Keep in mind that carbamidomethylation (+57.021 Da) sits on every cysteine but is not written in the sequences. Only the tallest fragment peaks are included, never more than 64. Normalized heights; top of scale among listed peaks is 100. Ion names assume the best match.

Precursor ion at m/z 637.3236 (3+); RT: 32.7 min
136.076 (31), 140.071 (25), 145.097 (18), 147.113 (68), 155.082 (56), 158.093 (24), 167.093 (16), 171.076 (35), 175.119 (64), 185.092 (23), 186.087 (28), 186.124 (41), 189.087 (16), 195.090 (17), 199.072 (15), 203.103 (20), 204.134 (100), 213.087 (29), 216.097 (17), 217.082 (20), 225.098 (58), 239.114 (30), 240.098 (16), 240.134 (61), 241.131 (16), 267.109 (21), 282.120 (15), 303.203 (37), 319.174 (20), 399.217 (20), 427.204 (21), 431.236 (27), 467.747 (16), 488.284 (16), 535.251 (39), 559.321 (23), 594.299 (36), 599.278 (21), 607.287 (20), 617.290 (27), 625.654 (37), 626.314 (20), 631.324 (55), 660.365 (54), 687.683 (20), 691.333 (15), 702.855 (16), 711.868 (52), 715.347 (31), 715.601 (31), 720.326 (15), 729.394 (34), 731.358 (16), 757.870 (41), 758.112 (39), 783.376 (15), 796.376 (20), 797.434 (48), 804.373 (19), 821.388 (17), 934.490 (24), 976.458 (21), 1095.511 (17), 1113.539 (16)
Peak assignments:
m/z 147.11: y1 +K
m/z 204.13: y2 +G
m/z 303.20: y3 +V
m/z 488.28: y5 +GQ
m/z 559.32: y6 +A
m/z 660.37: y7 +T
m/z 797.43: y8 +H
m/z 399.22: y8++
m/z 934.49: y9 +H
m/z 467.75: y9++
m/z 711.87: y14++
m/z 1113.54: b10
m/z 804.37: b15++
m/z 186.12: y2-H2O
m/z 702.86: y14-H2O++
m/z 213.09: b2-H2O
m/z 617.29: b5-H2O
m/z 1095.51: b10-H2O
m/z 203.10: a2
m/z 631.32: prec-H2O+++
Interpretation: ETEKFGQGVHHTAGQVGK [high, 99%]
Mods: none | Chemical formula: C82H128N26O27 | Theoretical neutral mass: 1908.9442 Da | Error: +2.5 ppm | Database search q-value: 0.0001 | From protein: Suprabasin (SBSN, Q6UWP8) | Taxon: Homo sapiens

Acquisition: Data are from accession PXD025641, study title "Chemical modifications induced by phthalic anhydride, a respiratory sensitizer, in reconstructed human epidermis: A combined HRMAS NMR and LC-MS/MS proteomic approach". Species sampled: Homo sapiens. Sample details: material: reconstructed human epidermis; treatment: phthalic anhydride (13C). The proteins were cleaved with trypsin. Measured on Q Exactive HF.